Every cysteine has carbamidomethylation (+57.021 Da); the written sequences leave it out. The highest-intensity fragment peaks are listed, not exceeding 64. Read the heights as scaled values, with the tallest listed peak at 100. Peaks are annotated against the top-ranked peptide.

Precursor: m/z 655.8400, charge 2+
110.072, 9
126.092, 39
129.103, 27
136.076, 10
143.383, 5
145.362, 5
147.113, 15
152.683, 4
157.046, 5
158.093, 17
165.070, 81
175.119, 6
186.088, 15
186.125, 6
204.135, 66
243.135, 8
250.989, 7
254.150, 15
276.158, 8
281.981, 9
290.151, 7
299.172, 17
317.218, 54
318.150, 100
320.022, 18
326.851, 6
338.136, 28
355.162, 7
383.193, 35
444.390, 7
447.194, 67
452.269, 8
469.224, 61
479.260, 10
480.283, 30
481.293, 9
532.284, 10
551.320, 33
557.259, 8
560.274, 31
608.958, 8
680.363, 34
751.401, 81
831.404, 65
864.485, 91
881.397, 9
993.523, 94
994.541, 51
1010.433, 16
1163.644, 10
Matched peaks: 147.113 = y1, 204.135 = y2, 317.218 = y3, 480.283 = y4, 551.320 = y5, 680.363 = y6, 751.401 = y7, 864.485 = y8, 993.523 = y9, 318.150 = b2, 447.194 = b3, 560.274 = b4, 129.103 = y1-H2O, 186.125 = y2-H2O, 254.150 = b2-CH4SO, 383.193 = b3-CH4SO, 290.151 = a2, 532.284 = a4, 243.135 = int. EI, 136.076 = imm. Y
Leading candidate: (+42.01)-M(+15.99)KEIAEAYLGK
Posterior probability: 0.98
Modifications: acetylation on the N-terminus and oxidation on M1 | Formula: C58H95N13O19S | Mass error: +5.1 ppm | Matched intensity: 60% | Protein match: Heat shock cognate 71 kDa protein (HSPA8, P11142) | Location: 127-137 | Taxon: Homo sapiens

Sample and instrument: Organism(s): Homo sapiens. Digestion of the proteins employed trypsin. Ions fragmented via HCD.